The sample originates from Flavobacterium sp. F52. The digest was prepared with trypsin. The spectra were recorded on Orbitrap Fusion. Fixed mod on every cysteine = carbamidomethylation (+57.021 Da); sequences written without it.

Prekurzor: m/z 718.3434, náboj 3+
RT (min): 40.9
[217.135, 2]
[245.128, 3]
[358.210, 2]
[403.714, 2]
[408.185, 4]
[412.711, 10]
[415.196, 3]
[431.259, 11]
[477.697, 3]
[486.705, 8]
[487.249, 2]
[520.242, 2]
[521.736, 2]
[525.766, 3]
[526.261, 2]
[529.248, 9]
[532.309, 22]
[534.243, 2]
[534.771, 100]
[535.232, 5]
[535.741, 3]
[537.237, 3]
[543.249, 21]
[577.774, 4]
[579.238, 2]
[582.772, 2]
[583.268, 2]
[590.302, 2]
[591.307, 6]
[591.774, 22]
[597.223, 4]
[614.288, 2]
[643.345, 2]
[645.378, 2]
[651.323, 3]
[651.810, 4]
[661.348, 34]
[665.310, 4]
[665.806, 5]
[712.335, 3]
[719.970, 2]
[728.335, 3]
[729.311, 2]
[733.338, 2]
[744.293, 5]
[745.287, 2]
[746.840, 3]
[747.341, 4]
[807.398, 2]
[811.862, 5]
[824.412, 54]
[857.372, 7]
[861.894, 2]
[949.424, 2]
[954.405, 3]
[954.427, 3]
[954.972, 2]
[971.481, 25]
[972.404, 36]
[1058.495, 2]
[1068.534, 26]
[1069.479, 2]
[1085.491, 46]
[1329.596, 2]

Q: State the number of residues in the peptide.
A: Number of residues: 18.

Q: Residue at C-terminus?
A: Lysine, written K.

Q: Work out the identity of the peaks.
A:
- 431.26: y4
- 532.31: y5
- 661.35: y6
- 824.41: y7
- 412.71: y7++
- 971.48: y8
- 1068.53: y9
- 534.77: y9++
- 591.31: y10++
- 954.97: y16++
- 597.22: b5
- 744.29: b6
- 857.37: b7
- 972.40: b8
- 486.71: b8++
- 1085.49: b9
- 543.25: b9++
- 591.77: b10++
- 1329.60: b11
- 665.31: b11++
- 746.84: b12++
- 861.89: b14++
- 954.43: b16++
- 643.35: y6-H2O
- 807.40: y7-NH3
- 525.77: y9-H2O++
- 526.26: y9-NH3++
- 954.41: b8-H2O
- 477.70: b8-H2O++
- 534.24: b9-H2O++
- 582.77: b10-H2O++
- 583.27: b10-NH3++
- 712.34: p-H2O+++
- 217.14: internal-PF-CO
- 245.13: internal-PF
- 358.21: internal-LPF
- 665.81: b11++ 13C
- 747.34: b12++ 13C

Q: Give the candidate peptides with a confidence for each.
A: DENTHFLDLPFYETGQVK
Confidence: secure, 99%

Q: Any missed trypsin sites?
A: Zero.

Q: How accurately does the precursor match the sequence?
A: Error in ppm: -1.4 (calculated m/z 718.3444).

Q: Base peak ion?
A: m/z: 534.771 | Ion: y9++ | Description: the last 9 residues (PFYETGQVK), charge 2+

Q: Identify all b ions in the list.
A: b5, b6, b7, b8, b9, b10, b11, b12, b14 and b16.